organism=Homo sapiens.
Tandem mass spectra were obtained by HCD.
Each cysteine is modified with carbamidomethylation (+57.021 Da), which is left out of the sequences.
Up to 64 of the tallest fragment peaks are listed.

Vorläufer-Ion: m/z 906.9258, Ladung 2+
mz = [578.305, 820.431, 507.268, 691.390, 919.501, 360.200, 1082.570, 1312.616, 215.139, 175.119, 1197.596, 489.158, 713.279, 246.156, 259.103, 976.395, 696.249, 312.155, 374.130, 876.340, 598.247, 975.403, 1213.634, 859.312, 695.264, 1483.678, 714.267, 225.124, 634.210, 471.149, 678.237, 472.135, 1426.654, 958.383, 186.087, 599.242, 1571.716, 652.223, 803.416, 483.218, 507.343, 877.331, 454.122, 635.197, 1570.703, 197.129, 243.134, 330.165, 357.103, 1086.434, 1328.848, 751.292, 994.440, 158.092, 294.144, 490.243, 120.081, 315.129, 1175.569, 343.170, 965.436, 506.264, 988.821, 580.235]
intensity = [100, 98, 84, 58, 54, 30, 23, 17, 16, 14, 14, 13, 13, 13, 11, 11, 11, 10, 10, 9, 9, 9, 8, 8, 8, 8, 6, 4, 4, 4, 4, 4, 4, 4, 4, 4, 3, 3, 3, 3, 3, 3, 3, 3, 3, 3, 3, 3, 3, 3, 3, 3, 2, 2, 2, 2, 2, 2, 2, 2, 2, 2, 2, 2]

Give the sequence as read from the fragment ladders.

From precursor m/z 906.9258 and charge 2+, the neutral mass comes to 1811.837 Da.

y series, read from the C-terminus, starting from water plus a proton (19.018):
y1 175.119: +156.101 = R
y2 246.156: +71.037 = A
y3 360.200: +114.044 = N
y4 507.268: +147.068 = F
y5 578.305: +71.037 = A
y6 691.390: +113.085 = L/I
y7 820.431: +129.041 = E
y8 919.501: +99.070 = V
y9 1082.570: +163.069 = Y
y10 1197.596: +115.026 = D
y11 1312.616: +115.020 = D
y12 1426.654: +114.038 = N
y13 1483.678: +57.024 = G
y14 1570.703: +87.025 = S
From the last y ion to the intact peptide (MH+): 242.14 = possibly E + L/I, or K + N

The b series is read from the N-terminus and starts from a proton (1.007):
b2 243.134: +242.127 = possibly E + L/I, or K + N
b3 330.165: +87.031 = S

That gives <gap 242.127>SGNDDYVELAFNAR; these steps do not settle the rest. L is written for L/I.

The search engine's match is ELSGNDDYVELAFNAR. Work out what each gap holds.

- EL: calculated 242.127, observed 242.127
The peptide's calculated mass is 1811.833 Da.

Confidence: 99%
Ion assignments:
175.119: y1
246.156: y2
360.200: y3
507.268: y4
578.305: y5
691.390: y6
820.431: y7
919.501: y8
1082.570: y9
1197.596: y10
1312.616: y11
1426.654: y12
1483.678: y13
1570.703: y14
243.134: b2
330.165: b3
158.092: y1-NH3
343.170: y3-NH3
490.243: y4-NH3
225.124: b2-H2O
312.155: b3-H2O
483.218: b5-H2O
598.247: b6-H2O
713.279: b7-H2O
876.340: b8-H2O
877.331: b8-NH3
975.403: b9-H2O
976.395: b9-NH3
215.139: a2
186.087: internal NA
259.103: internal SGN
374.130: internal SGND
120.081: Imm-F
1571.716: y14 isotope